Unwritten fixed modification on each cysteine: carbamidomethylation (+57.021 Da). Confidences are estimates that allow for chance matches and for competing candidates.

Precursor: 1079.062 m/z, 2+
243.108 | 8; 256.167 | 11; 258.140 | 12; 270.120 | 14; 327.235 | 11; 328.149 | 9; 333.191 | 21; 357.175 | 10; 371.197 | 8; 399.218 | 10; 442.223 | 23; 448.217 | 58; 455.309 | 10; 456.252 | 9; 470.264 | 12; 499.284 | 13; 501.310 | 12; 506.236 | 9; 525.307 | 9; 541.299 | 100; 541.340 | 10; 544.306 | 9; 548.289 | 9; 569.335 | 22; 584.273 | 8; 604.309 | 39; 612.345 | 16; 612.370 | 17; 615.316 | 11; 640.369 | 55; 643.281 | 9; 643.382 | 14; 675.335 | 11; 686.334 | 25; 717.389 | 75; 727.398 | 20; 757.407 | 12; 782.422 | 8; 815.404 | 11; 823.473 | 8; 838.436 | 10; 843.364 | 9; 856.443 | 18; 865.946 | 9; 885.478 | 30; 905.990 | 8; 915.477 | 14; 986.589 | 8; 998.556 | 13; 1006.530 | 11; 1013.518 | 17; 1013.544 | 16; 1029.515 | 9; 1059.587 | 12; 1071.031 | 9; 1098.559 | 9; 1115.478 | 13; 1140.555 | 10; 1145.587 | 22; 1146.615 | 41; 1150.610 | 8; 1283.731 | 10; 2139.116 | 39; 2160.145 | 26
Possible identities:
- AVADALVSQ[Deamidated]GVSQNVLGVDWK (95%)
Modifications: deamidation on Q9
Theoretical neutral mass: 2156.1113 Da
Share of listed intensity explained: 40%
Bond coverage: 10 of 20
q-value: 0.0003
Species: Caulobacter vibrioides
Observed mass: 2156.109 Da
Assignments:
243.108 | 8 ?; 256.167 | 11 ?; 258.140 | 12 ?; 270.120 | 14 ?; 327.235 | 11 ?; 328.149 | 9 ?; 333.191 | 21 y2; 357.175 | 10 b4; 371.197 | 8 ?; 399.218 | 10 ?; 442.223 | 23 ?; 448.217 | 58 y3; 455.309 | 10 ?; 456.252 | 9 ?; 470.264 | 12 ?; 499.284 | 13 ?; 501.310 | 12 ?; 506.236 | 9 ?; 525.307 | 9 ?; 541.299 | 100 b6; 541.340 | 10 ?; 544.306 | 9 ?; 548.289 | 9 ?; 569.335 | 22 ?; 584.273 | 8 ?; 604.309 | 39 y5; 612.345 | 16 ?; 612.370 | 17 a7; 615.316 | 11 ?; 640.369 | 55 b7; 643.281 | 9 ?; 643.382 | 14 ?; 675.335 | 11 ?; 686.334 | 25 ?; 717.389 | 75 y6; 727.398 | 20 b8; 757.407 | 12 ?; 782.422 | 8 ?; 815.404 | 11 ?; 823.473 | 8 ?; 838.436 | 10 b9-H2O; 843.364 | 9 ?; 856.443 | 18 b9; 865.946 | 9 ?; 885.478 | 30 ?; 905.990 | 8 ?; 915.477 | 14 ?; 986.589 | 8 ?; 998.556 | 13 ?; 1006.530 | 11 ?; 1013.518 | 17 ?; 1013.544 | 16 ?; 1029.515 | 9 ?; 1059.587 | 12 ?; 1071.031 | 9 ?; 1098.559 | 9 ?; 1115.478 | 13 ?; 1140.555 | 10 ?; 1145.587 | 22 y10; 1146.615 | 41 ?; 1150.610 | 8 ?; 1283.731 | 10 ?; 2139.116 | 39 ?; 2160.145 | 26 ?

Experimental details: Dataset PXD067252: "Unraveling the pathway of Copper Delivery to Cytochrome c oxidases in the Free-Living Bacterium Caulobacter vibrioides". The sample under study is from Caulobacter vibrioides NA1000. Recorded for this sample: strain: NA1000; material: whole cells. enzyme=trypsin. Which instrument? timsTOF Pro.